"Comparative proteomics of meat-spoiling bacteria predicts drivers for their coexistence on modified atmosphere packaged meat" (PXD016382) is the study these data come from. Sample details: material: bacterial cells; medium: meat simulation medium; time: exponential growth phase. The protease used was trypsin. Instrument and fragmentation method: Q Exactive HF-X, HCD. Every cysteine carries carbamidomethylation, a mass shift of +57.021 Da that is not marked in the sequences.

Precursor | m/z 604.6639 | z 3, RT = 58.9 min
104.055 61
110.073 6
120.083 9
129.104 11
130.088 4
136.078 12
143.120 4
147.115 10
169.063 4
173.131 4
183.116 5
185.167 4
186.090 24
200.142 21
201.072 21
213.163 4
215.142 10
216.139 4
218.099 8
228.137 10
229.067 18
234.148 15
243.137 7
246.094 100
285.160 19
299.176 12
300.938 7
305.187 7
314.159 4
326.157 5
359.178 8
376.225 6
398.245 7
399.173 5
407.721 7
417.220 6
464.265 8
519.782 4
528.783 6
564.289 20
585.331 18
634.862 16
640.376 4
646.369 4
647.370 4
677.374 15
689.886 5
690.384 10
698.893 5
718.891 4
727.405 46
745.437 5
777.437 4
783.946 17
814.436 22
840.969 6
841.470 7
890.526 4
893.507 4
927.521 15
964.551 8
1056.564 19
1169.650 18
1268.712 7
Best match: MNIGQVLELHLGMAASK
P(correct): 99%
Could also be: none
Modified residues: none | Calculated mass: 1810.9434 Da | Precursor error: +14.6 ppm | Share of listed intensity explained: 85% | Observed mass: 1810.970 Da
Labelled peaks: imm. M at 104.055 | imm. H at 110.073 | y1-H2O at 129.104 | y1-NH3 at 130.088 | y1 at 147.115 | internal VL-CO at 185.167 | internal GQ at 186.090 | internal NI-CO at 200.142 | internal VL at 213.163 | internal LE-CO at 215.142 | y2-H2O at 216.139 | a2 at 218.099 | internal NI at 228.137 | b2-NH3 at 229.067 | y2 at 234.148 | internal LE at 243.137 | b2 at 246.094 | internal NIG at 285.160 | internal IGQ at 299.176 | y3 at 305.187 | b3 at 359.178 | y4 at 376.225 | internal IGQV at 398.245 | b4-NH3 at 399.173 | y8++ at 407.721 | y9++ at 464.265 | y10-H2O++ at 519.782 | y10++ at 528.783 | y6 at 564.289 | y11++ at 585.331 | y12++ at 634.862 | y7 at 677.374 | y13-H2O++ at 689.886 | y13-NH3++ at 690.384 | y13++ at 698.893 | y14-NH3++ at 718.891 | y14++ at 727.405 | y15++ at 783.946 | y8 at 814.436 | y16++ at 840.969 | y16++ isotope at 841.470 | y9 at 927.521 | y10 at 1056.564 | y11 at 1169.650 | y12 at 1268.712